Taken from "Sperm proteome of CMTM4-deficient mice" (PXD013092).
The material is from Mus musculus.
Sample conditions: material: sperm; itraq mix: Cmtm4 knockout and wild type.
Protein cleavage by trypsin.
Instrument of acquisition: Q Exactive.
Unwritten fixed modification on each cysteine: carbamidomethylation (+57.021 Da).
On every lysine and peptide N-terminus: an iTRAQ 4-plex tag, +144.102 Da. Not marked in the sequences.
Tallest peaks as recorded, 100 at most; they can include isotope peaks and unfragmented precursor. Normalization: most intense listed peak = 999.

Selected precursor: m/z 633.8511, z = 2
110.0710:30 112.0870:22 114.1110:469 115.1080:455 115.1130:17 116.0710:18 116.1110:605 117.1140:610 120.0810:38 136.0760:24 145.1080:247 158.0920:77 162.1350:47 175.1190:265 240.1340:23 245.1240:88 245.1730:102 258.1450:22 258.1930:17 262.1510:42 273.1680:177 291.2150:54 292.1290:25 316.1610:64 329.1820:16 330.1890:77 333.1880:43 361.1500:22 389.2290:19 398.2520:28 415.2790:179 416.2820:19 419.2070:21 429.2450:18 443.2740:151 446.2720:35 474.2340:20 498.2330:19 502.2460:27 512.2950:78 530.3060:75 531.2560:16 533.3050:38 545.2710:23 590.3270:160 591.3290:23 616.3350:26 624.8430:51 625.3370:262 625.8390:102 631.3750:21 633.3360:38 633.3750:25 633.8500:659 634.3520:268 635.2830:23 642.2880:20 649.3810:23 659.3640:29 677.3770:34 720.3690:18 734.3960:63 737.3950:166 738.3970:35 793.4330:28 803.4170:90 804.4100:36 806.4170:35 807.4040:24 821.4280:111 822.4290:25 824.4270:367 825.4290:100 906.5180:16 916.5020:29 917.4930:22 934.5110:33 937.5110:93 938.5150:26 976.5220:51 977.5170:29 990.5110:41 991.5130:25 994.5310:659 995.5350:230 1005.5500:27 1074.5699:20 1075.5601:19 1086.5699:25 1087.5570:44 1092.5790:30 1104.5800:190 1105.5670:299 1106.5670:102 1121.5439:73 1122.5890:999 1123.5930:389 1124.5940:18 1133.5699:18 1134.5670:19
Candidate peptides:
- QGLSFGSLASR (high)
Modified residues: only the fixed ones; Elemental formula: C52[13C]3H91N16[15N]O17; Calculated mass: 1265.6850 Da; Bond coverage: 10 of 10; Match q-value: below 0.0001; Taxon: Mus musculus; Measured neutral mass: 1265.688 Da
Ion assignments:
mz,ion
112.0870,immonium R-NH3
114.1110,tag reporter
115.1080,tag reporter
115.1130,tag reporter
116.1110,tag reporter
117.1140,tag reporter
120.0810,immonium F
145.1080,whole tag
158.0920,y_1-NH3
175.1190,y_1
240.1340,internal-GLS-H2O
245.1240,y_2-NH3
245.1730,a_1
258.1450,internal-GLS
262.1510,y_2
273.1680,b_1
292.1290,internal-SFG
316.1610,y_3-NH3
329.1820,internal-GSLA
330.1890,b_2
333.1880,y_3
415.2790,a_3
416.2820,a_3 13C
429.2450,y_4-NH3
443.2740,b_3
446.2720,y_4
512.2950,b_4-H2O
530.3060,b_4
533.3050,y_5
590.3270,y_6
591.3290,y_6 13C
624.8430,precursor-H2O++
625.3370,precursor-NH3++
625.8390,precursor-NH3++ 13C
633.8500,precursor++
634.3520,precursor++ 13C
649.3810,a_5
659.3640,b_5-H2O
677.3770,b_5
720.3690,y_7-NH3
734.3960,b_6
737.3950,y_7
738.3970,y_7 13C
793.4330,a_7
803.4170,b_7-H2O
806.4170,y_8-H2O
807.4040,y_8-NH3
821.4280,b_7
822.4290,b_7 13C
824.4270,y_8
825.4290,y_8 13C
906.5180,a_8
916.5020,b_8-H2O
917.4930,b_8-NH3
934.5110,b_8
937.5110,y_9
938.5150,y_9 13C
976.5220,y_10-H2O
977.5170,y_10-H2O 13C
994.5310,y_10
995.5350,y_10 13C
1005.5500,b_9
1074.5699,b_10-H2O
1075.5601,b_10-NH3
1092.5790,b_10